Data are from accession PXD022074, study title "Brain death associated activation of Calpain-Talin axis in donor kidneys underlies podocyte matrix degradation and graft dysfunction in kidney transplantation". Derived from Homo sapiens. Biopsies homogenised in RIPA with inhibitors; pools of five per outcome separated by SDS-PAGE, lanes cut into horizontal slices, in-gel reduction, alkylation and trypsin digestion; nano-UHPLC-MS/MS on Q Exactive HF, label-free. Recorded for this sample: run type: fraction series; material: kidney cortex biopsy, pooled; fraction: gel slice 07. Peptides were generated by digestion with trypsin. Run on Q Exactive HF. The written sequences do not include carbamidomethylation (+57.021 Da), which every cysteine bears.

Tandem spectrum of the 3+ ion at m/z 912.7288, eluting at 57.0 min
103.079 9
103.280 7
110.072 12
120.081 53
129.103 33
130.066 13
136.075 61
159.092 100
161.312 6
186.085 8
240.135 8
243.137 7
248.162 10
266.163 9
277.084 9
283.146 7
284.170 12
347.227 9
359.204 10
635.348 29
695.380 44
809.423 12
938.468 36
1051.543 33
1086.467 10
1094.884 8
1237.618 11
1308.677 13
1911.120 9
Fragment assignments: 284.170 y2 +HK, 695.380 y6, 809.423 y7 +N, 938.468 y8 +E, 1051.543 y9 +L, 1237.618 y10 +W, 1308.677 y11 +A, 129.103 y1-H2O, 277.084 internal M(+15.99)E, 110.072 immonium H, 120.081 immonium F, 136.075 immonium Y, 159.092 immonium W
Peptide matches:
  GGGGSSYM(+15.99)EEM(+15.99)YFAWLENPQSVHK [high]
PTMs: oxidation on M8 and oxidation on M11 | Chemical formula: C120H170N30O40S2 | Precursor mass error: +0.5 ppm | Source protein: 2-oxoglutarate dehydrogenase-like, mitochondrial (OGDHL, Q9ULD0) | Species: Homo sapiens | Measured neutral mass: 2735.165 Da